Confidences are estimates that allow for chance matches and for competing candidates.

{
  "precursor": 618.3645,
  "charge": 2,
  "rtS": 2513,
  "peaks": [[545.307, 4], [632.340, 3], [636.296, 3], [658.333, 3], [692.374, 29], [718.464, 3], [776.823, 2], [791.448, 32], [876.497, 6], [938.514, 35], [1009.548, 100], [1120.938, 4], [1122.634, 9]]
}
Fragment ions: y4 at 545.307, y5 at 692.374, y6 at 791.448, y7 at 938.514, y8 at 1009.548, y9 at 1122.634
Best candidate: ILAFVFEQIR
P(correct): 99%
PTMs: none
Formula: C60H94N14O14
Calculated monoisotopic mass: 1234.7074 Da
Explained intensity: 90%
Backbone bonds with an ion: 6 of 9
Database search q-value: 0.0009

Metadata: Sample species: Arabidopsis thaliana. Recorded for this sample: strain: Col-0; time: 2.5 weeks growth; medium: soil, 16 hour photoperiod. Proteolysis: trypsin. These spectra were measured on Q Exactive.